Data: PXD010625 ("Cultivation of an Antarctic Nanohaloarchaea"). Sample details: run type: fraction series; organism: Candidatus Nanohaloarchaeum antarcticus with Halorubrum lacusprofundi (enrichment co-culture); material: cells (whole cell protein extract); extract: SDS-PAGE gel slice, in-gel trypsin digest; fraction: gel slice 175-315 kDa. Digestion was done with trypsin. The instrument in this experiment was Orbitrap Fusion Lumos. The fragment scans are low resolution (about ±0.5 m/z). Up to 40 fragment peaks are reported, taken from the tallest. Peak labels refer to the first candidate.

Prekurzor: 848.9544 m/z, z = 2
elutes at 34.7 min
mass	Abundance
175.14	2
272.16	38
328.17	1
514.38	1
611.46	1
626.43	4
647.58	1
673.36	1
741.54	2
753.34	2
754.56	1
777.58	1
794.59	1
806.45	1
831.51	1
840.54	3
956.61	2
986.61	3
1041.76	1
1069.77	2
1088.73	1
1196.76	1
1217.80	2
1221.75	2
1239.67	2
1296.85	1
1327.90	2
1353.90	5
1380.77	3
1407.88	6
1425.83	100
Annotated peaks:
272.16,y2
956.61,b8
1069.77,b9
1239.67,y11-NH3
1407.88,b13-H2O
1425.83,b13
Hits:
1. EVVLPFDRLPGSDPR, probability 90%
Modified residues: none | Monoisotopic mass: 1695.8944 Da | Error: -0.1 ppm | Share of listed intensity explained: 77% | Backbone bonds with an ion: 3 of 14 | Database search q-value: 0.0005